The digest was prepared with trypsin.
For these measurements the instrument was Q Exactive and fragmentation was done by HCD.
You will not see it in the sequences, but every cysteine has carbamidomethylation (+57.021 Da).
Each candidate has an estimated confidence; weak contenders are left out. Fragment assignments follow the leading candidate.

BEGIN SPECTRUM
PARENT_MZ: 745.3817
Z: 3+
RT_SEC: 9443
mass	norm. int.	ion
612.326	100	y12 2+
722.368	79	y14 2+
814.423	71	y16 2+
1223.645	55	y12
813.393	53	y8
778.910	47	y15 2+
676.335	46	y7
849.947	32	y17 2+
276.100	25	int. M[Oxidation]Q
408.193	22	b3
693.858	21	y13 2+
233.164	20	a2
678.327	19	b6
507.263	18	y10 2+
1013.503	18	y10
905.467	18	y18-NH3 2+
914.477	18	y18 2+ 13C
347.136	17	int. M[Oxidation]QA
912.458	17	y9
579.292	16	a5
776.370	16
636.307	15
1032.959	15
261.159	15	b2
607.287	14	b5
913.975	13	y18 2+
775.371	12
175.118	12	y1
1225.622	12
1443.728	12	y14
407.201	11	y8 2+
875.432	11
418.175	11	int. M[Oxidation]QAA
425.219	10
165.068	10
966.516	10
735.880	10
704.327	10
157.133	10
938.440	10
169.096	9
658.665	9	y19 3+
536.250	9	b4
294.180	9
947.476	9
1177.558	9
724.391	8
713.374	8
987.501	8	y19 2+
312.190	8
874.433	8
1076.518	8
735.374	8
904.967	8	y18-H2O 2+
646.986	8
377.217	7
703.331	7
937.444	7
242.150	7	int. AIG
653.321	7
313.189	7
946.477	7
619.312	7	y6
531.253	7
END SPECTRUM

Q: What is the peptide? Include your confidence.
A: FLM[Oxidation]QAAIGYPLTVHGTGGQTR, probability 0.99
Probable co-eluting peptide: TPLTEAVAAADSQGR (2+, m/z 743.88): b3 312.190, y7 704.327, y8 775.371, y9 874.433